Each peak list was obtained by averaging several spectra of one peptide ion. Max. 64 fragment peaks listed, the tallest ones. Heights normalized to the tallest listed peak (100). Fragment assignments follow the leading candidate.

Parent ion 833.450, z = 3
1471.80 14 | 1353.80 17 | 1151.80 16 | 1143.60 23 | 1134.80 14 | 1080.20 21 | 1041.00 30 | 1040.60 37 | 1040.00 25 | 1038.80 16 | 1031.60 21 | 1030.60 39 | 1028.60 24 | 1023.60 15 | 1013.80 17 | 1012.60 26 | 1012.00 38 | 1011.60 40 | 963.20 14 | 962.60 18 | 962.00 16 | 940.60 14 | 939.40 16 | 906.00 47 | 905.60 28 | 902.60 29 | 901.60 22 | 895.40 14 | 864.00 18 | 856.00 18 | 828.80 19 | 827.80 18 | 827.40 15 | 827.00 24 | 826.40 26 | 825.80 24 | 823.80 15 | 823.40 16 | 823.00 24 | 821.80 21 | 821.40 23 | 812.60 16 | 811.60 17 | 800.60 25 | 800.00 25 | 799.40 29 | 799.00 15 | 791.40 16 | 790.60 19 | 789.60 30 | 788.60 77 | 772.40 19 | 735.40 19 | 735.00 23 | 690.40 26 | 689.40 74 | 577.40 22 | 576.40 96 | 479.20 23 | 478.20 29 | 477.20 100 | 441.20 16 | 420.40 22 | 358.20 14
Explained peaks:
ion	m/z
y5	477.20
y6 +V	576.40
y7 +L	689.40
y8 +V	788.60
y9 +I	901.60
y10 +E	1030.60
y16^2	864.00
y21^2	1143.60
b7	772.40
b9 +KK	1028.60
b12 +PDI	1353.80
b13^2 +D	735.00
b14^2 +E	799.40
b15^2 +I	856.00
b16^2 +V	905.60
b17^2 +L	962.00
b18^2 +V	1011.60
b19^2 +G	1040.00
y21-18^2	1134.80
y5 iso1	478.20
y6 iso1	577.40
y7 iso1	690.40
y8 iso1	789.60
y10 iso1	1031.60
Putative peptide: VLEDSDLKKPDIDEIVLVGGSTR - confident
Theoretical neutral mass: 2497.3275 Da
Explained intensity: 50%
Bond coverage: 11 of 22
Order not shown by the fragments: V1-L2, E3-L7, P10-I12, G20-R23

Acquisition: organism=Danio rerio. How were the ions fragmented? By CID. Fragment m/z values are accurate only to about 0.5.